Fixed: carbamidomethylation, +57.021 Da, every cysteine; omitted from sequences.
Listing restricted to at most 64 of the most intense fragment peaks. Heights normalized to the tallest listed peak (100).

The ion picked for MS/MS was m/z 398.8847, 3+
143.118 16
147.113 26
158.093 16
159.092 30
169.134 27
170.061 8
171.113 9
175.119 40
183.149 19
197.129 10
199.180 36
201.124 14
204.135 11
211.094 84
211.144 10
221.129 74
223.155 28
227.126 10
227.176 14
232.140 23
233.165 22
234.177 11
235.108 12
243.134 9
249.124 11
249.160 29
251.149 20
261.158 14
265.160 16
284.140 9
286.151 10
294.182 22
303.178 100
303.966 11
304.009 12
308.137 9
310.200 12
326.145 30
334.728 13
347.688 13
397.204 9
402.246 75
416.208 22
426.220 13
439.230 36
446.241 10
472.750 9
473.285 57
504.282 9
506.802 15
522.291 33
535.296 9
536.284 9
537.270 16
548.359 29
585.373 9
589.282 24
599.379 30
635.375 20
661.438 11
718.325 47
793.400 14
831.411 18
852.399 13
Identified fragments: y1+ 175.12, y2+ 232.14, y3+ 303.18, y4+ 402.25, y5+ 473.29, b3+ 326.15, b4+ 439.23, b5+ 536.28, b7+ 793.40, b7++ 397.20, y1-NH3+ 158.09, y3-NH3+ 286.15, b3-H2O+ 308.14, Imm-W 159.09
Top hit: TSHLPWAVAGR [99%]
Modified residues: none
Elemental formula: C54H83N17O14
Theoretical neutral mass: 1193.6305 Da
Matched intensity: 32%
Backbone bonds with an ion: 8 of 10
Protein: Saccharopine dehydrogenase-like oxidoreductase (SCCPDH, Q3T067)
Location: 37-47
Taxon: Bos taurus

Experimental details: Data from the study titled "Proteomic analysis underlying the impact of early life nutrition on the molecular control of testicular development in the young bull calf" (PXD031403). The biological material was derived from Bos taurus. Conditions of this sample: material: testes parenchyma. Protein cleavage by trypsin. Run on Q Exactive, fragmented with HCD.